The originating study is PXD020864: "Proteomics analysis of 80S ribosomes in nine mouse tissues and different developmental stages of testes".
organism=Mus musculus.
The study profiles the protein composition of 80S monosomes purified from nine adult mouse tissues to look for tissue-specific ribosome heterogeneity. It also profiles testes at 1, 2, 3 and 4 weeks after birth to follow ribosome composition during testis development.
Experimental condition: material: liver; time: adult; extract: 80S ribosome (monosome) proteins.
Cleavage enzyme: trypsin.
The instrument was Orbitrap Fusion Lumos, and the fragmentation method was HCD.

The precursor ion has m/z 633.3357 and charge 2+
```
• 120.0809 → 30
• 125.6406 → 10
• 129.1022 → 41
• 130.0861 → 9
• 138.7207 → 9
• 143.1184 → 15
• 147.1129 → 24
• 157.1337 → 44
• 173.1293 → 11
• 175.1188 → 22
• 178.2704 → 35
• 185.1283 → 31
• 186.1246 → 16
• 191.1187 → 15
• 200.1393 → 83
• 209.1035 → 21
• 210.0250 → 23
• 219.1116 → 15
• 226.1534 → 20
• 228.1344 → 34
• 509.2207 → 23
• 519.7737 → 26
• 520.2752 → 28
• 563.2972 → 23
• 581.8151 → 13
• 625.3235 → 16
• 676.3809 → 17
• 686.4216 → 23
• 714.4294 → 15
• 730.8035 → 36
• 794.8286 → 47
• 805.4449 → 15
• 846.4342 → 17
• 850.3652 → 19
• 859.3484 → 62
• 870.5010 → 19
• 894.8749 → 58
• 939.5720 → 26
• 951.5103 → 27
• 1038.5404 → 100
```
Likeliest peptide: NISFQIMKER
Reliability: 0.98
Mods: none; Formula: C55H92N16O16S; Bonds covered: 5 of 9; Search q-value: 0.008; Organism: Mus musculus; Measured neutral mass: 1264.657 Da
Fragment assignments:
mz,ion
175.12,y1
563.30,y4
676.38,y5
951.51,y7
1038.54,y8
519.77,y8++
228.13,b2
200.14,a2
120.08,imm F
520.28,y8++ isotope